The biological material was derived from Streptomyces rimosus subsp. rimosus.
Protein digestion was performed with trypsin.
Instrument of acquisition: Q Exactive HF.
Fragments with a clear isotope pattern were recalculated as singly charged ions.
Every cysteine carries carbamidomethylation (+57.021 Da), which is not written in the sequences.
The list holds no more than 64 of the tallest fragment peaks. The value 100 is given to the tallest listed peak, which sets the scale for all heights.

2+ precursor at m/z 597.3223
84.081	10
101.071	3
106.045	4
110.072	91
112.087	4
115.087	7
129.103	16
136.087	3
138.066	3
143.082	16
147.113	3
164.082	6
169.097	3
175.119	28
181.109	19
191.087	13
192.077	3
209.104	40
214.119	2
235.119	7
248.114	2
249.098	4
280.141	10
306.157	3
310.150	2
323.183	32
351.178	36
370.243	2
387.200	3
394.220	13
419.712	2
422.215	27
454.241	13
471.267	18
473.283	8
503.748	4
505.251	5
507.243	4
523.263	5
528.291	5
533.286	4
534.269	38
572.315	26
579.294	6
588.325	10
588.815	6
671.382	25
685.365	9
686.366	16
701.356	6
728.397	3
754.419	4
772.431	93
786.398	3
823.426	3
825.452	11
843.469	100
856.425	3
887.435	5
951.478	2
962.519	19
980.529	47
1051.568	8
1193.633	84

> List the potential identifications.
- AAAHATVTPAQR	0.99

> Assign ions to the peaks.
ion	m/z
imm Q	101.071
imm H	110.072
imm R-NH3	112.087
a2	115.087
b2	143.082
PA internal	169.097
y1	175.119
AH-CO internal	181.109
AH internal	209.104
b3	214.119
AAH internal	280.141
HAT internal	310.150
a4	323.183
b4	351.178
a5	394.220
b5	422.215
y4-NH3	454.241
y4	471.267
b6-H2O	505.251
b6	523.263
y5	572.315
prec-NH3++	588.815
y6	671.382
y7-H2O	754.419
y7	772.431
y8-H2O	825.452
y8	843.469
y9-H2O	962.519
y9	980.529
y10	1051.568
prec	1193.633

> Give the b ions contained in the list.
b2, b3, b4, b5 and b6.

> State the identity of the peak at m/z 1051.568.
The ion y10 gives the peak at m/z 1051.568; it corresponds to the last 10 residues (AHATVTPAQR), charge 1+.